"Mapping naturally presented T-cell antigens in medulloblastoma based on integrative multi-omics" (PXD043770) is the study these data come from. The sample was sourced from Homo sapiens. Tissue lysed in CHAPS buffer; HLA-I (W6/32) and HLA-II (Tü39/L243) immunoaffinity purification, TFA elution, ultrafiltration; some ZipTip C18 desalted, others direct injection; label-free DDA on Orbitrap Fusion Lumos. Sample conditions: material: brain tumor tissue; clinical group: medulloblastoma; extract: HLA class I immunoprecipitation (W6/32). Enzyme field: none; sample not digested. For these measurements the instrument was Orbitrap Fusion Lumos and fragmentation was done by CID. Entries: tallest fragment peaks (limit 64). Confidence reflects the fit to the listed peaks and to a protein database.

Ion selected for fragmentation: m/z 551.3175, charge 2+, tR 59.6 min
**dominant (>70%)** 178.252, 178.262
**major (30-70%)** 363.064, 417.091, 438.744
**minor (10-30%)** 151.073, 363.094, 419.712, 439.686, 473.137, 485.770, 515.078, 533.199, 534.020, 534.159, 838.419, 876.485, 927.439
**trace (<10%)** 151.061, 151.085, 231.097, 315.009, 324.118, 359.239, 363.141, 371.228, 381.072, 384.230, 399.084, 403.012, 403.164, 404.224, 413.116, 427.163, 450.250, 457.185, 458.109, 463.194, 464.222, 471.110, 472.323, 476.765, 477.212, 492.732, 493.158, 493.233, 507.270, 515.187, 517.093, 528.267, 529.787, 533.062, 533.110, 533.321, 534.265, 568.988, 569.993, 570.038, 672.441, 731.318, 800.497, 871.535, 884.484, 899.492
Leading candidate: TEAQSLLRAL (prob. 0.90)
Formula: C47H84N14O16
Calculated mass: 1100.6190 Da
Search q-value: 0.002
Organism: Homo sapiens
Stretches of unproven order: T1-E2, S5-L6
Ion assignments: b2 at 231.097; y3 at 359.239; b8++ at 450.250; y4 at 472.323; b9-H2O++ at 476.765; b9++ at 485.770; y6 at 672.441; y7 at 800.497; y8 at 871.535; b8 at 899.492